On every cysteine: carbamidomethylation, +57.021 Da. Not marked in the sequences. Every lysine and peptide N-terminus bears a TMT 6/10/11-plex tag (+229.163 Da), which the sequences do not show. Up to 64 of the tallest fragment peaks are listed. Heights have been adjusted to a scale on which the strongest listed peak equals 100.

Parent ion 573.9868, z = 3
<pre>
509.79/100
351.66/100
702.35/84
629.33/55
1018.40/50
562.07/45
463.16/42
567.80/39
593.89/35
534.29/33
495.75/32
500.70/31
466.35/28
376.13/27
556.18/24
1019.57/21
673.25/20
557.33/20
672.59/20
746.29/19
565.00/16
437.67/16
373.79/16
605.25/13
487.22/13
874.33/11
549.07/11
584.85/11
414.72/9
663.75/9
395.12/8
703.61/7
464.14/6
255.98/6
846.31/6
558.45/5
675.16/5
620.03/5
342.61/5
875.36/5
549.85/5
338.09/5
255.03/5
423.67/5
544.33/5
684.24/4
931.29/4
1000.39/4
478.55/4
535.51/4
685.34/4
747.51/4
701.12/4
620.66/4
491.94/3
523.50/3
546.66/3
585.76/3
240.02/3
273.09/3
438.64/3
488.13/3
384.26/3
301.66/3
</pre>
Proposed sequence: ANM(ox)LAQGSPAASK - near certain
Elemental formula: C67[13C]8H128N18[15N]2O23S | Species: Saccharomyces cerevisiae | Observed mass: 1718.939 Da | Stretches of unproven order: A1-M3
Matched peaks:
273.09: a_1
351.66: y_5²⁺
373.79: b_5²⁺
376.13: y_1
395.12: y_6²⁺
414.72: y_7-H2O²⁺
423.67: y_7²⁺
437.67: b_6²⁺
463.16: y_2
464.14: y_2 iso1
466.35: b_7²⁺
500.70: b_8-H2O²⁺
509.79: b_8²⁺
534.29: y_3
549.07: b_9-H2O²⁺
562.07: b_3
567.80: precursor-H2O³⁺
584.85: b_10-H2O²⁺
593.89: b_10²⁺
605.25: y_4
629.33: b_11²⁺
663.75: b_12-H2O²⁺
673.25: b_12²⁺
675.16: b_4
702.35: y_5
746.29: b_5
846.31: y_7
874.33: b_6
875.36: b_6 iso1
931.29: b_7
1000.39: b_8-H2O
1018.40: b_8
1019.57: b_8 iso1

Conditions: The sample originates from Saccharomyces cerevisiae. Recorded for this sample: run type: fraction series; method: TMT 2-plex, multinotch SPS-MS3, Orbitrap Fusion; fraction: fraction 2. The fragment scans are low resolution (about ±0.5 m/z).